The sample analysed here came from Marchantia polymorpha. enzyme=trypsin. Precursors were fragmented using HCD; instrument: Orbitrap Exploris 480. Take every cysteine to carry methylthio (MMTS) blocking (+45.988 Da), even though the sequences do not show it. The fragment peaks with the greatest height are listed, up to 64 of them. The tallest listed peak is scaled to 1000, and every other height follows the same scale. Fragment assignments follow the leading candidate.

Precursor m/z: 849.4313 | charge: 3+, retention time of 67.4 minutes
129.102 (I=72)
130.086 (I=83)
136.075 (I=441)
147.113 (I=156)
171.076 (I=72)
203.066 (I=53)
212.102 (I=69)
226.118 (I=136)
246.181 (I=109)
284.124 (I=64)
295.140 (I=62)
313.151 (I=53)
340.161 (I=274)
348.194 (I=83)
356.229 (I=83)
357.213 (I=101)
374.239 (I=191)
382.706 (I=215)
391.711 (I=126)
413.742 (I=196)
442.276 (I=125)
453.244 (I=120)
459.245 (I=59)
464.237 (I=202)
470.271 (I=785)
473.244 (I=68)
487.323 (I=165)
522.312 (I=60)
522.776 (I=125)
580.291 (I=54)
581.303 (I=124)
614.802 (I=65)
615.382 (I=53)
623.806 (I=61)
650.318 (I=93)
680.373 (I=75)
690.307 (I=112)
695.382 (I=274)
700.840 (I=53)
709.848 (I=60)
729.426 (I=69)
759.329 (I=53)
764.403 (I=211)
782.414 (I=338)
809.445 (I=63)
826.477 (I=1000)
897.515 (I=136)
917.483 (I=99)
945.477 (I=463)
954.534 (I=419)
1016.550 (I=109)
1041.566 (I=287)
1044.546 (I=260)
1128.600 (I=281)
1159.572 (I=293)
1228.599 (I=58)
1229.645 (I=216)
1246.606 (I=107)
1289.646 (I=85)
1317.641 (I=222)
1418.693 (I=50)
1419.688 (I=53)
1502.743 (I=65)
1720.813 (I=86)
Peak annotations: y1-H2O (129.102) | y1-NH3 (130.086) | immonium Y (136.075) | y1 (147.113) | int(DS) (203.066) | int(PN) (212.102) | int(PQ) (226.118) | y2 (246.181) | int(PQS-H2O) (295.140) | int(PQS) (313.151) | b3-NH3 (340.161) | b6^2 (348.194) | y3-H2O (356.229) | y3-NH3 (357.213) | y3 (374.239) | b7-H2O^2 (382.706) | b7^2 (391.711) | y7^2 (413.742) | a4 (442.276) | b4-NH3 (453.244) | b8-H2O^2 (464.237) | b4 (470.271) | b8^2 (473.244) | y4 (487.323) | b9^2 (522.776) | b10^2 (580.291) | int(PNQIQ) (581.303) | b11-H2O^2 (614.802) | y5 (615.382) | b11^2 (623.806) | b12-H2O^2 (650.318) | int(PNQIQV) (680.373) | int(PQSYVD) (690.307) | b6 (695.382) | b13-H2O^2 (700.840) | b13^2 (709.848) | y6 (729.426) | b7-H2O (764.403) | b7 (782.414) | y7-NH3 (809.445) | y7 (826.477) | y8 (897.515) | a8 (917.483) | b8 (945.477) | y9 (954.534) | a9 (1016.550) | y10 (1041.566) | b9 (1044.546) | y11 (1128.600) | b10 (1159.572) | b11-H2O (1228.599) | y12 (1229.645) | b11 (1246.606) | a12 (1289.646) | b12 (1317.641) | b13 (1418.693) | b13 iso1 (1419.688) | y15 (1502.743) | b17 (1720.813)
Putative IDs:
- REALPQSYVDSATSSGAPNQIQVK (99%)
Modifications: none; Chemical formula: C108H176N32O39; Intensity explained: 97%; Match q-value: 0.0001; Residues whose order the peaks leave open: R1-L4, P5-Q6